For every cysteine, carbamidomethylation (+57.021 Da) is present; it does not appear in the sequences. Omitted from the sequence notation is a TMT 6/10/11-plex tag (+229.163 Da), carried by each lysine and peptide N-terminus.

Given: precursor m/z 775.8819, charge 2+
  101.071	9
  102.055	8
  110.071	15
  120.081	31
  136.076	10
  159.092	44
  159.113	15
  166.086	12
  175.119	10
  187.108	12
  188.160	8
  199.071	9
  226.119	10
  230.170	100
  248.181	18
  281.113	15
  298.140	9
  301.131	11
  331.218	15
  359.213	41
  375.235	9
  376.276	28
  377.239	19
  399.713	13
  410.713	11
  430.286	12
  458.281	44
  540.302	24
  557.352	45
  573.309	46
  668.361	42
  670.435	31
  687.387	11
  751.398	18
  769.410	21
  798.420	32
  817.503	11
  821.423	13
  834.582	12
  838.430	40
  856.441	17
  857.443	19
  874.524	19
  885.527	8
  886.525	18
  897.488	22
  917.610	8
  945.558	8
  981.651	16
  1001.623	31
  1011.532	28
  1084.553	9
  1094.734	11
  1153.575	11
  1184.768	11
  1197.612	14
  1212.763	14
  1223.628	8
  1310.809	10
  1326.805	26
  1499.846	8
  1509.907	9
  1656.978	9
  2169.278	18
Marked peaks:
ion	m/z
y1	166.086
y2	281.113
b1	377.239
b2	540.302
b3	668.361
b4	769.410
b5	856.441
b7	1084.553
b4-18	751.398
b5-18	838.430
b8-18	1153.575
imm Q	101.071
imm E	102.055
imm F	120.081
imm Y	136.076
cleaved tag	230.170
Putative peptide: FYQTSVESVDF 0.99
Mods: only the fixed ones
Formula: C69[13C]4H104N13[15N]O23
Monoisotopic mass: 1549.7503 Da
Precursor error: -0.7 ppm
Matched intensity: 31%
Bonds covered: 8 of 10
Neutral mass: 1549.749 Da
Termini: one end was not made by the enzyme
Residues whose order the peaks leave open: V6-E7, S8-V9

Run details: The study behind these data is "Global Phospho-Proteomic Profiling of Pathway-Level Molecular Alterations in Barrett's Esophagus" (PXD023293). Derived from Homo sapiens. The digesting enzyme was trypsin. The data come from Q Exactive HF-X. Processing: isotope clusters collapsed and converted to charge 1; other peaks left as measured.